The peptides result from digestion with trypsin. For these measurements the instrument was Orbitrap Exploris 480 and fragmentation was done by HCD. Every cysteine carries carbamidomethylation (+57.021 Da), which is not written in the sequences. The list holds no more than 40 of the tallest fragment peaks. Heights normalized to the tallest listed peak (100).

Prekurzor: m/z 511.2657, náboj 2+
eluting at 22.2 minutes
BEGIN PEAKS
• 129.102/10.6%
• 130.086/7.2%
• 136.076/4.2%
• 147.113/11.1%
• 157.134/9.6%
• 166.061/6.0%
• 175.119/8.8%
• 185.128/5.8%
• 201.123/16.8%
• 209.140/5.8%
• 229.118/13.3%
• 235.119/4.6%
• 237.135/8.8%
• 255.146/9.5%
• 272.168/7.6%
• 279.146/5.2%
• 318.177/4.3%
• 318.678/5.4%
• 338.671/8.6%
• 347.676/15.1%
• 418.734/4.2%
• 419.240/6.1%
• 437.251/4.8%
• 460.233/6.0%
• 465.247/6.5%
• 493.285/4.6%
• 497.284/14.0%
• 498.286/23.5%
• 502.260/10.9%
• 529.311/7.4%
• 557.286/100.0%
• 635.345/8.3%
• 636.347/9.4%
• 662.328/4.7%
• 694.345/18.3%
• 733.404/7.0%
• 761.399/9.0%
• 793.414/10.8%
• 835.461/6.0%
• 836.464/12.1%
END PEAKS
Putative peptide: EVVHPGMPR
Confidence: near certain
Modifications: none
Formula: C44H72N14O12S
Calculated mass: 1020.5175 Da
Precursor mass error: -0.6 ppm
Intensity explained: 55%
Bond coverage: 5 of 8
Precursor neutral mass: 1020.517 Da
Annotated peaks:
BEGIN PEAKS
• 129.102/10.6% <unassigned>
• 130.086/7.2% <unassigned>
• 136.076/4.2% <unassigned>
• 147.113/11.1% <unassigned>
• 157.134/9.6% <unassigned>
• 166.061/6.0% <unassigned>
• 175.119/8.8% <y1+>
• 185.128/5.8% <unassigned>
• 201.123/16.8% <a2+>
• 209.140/5.8% <internal VH-CO>
• 229.118/13.3% <b2+>
• 235.119/4.6% <internal HP>
• 237.135/8.8% <internal VH>
• 255.146/9.5% <y2-NH3+>
• 272.168/7.6% <unassigned>
• 279.146/5.2% <y5++>
• 318.177/4.3% <unassigned>
• 318.678/5.4% <unassigned>
• 338.671/8.6% <unassigned>
• 347.676/15.1% <y6++>
• 418.734/4.2% <unassigned>
• 419.240/6.1% <unassigned>
• 437.251/4.8% <a4+>
• 460.233/6.0% <y4+>
• 465.247/6.5% <b4+>
• 493.285/4.6% <unassigned>
• 497.284/14.0% <unassigned>
• 498.286/23.5% <unassigned>
• 502.260/10.9% <parent-H2O++>
• 529.311/7.4% <unassigned>
• 557.286/100.0% <y5+>
• 635.345/8.3% <unassigned>
• 636.347/9.4% <unassigned>
• 662.328/4.7% <unassigned>
• 694.345/18.3% <y6+>
• 733.404/7.0% <unassigned>
• 761.399/9.0% <unassigned>
• 793.414/10.8% <y7+>
• 835.461/6.0% <unassigned>
• 836.464/12.1% <unassigned>
END PEAKS